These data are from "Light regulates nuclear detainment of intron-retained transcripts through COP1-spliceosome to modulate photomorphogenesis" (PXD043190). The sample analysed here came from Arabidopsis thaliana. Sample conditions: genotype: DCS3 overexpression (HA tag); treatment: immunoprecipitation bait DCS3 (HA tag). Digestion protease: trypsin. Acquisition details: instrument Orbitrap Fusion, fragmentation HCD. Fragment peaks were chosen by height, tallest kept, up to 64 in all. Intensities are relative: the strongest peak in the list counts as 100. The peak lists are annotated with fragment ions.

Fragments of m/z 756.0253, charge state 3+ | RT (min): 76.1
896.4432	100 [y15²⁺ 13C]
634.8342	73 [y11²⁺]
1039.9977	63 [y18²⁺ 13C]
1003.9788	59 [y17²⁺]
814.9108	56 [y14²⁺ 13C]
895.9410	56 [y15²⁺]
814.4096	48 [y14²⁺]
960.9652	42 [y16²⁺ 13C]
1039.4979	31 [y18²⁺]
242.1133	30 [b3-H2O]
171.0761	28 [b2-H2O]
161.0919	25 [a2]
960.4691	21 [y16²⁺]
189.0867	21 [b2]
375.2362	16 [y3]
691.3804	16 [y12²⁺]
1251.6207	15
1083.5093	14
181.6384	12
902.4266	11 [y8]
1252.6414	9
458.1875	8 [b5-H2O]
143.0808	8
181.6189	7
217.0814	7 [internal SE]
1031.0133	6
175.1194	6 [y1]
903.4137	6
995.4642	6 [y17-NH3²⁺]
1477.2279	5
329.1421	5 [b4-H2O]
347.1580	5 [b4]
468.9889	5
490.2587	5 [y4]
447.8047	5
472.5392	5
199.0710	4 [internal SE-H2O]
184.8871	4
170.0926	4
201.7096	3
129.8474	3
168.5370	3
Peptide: TSASEYDMIPIRPGEEDTVR (99%)
Monoisotopic mass: 2265.0583 Da
Intensity explained: 87%
Backbone bonds with an ion: 11 of 19
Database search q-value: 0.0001
Neutral mass: 2265.054 Da
Residues the ladder does not order: T1-S2, D7-M8, P10-R12, P13-E16, T18-V19